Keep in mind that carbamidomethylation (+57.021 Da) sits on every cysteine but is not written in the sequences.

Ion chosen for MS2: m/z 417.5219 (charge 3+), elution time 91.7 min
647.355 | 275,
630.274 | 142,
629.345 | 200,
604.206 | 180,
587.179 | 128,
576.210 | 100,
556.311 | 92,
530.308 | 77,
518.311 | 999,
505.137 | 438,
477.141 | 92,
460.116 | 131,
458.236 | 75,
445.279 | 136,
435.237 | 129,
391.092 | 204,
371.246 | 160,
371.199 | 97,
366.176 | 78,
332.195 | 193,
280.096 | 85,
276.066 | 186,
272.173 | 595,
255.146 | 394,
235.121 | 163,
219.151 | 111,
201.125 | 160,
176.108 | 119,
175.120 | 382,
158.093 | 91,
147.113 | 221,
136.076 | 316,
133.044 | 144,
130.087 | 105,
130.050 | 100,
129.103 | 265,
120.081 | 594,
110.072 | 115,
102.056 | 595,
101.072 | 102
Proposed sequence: CDDNVEFVPR (prob. 99%)
Calculated monoisotopic mass: 1249.5397 Da
Mass error: +3.3 ppm
Matched intensity: 66%
Stretches of unproven order: C1-D2
Peaks accounted for: 102.056: Imm-E | 120.081: Imm-F | 133.044: a1 | 158.093: y1-NH3 | 175.120: y1 | 255.146: y2-NH3 | 272.173: y2 | 276.066: b2 | 371.246: y3 | 391.092: b3 | 477.141: a4 | 505.137: b4 | 518.311: y4 | 576.210: a5 | 587.179: b5-NH3 | 604.206: b5 | 629.345: y5-H2O | 647.355: y5

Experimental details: Organism(s): Homo sapiens. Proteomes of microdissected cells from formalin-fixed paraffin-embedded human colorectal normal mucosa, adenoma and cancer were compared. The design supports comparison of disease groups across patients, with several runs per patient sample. Recorded for this sample: material: colorectal tissue, microdissected cells (FFPE); clinical group: adenoma. Proteolysis: trypsin. Peptides were fragmented with HCD.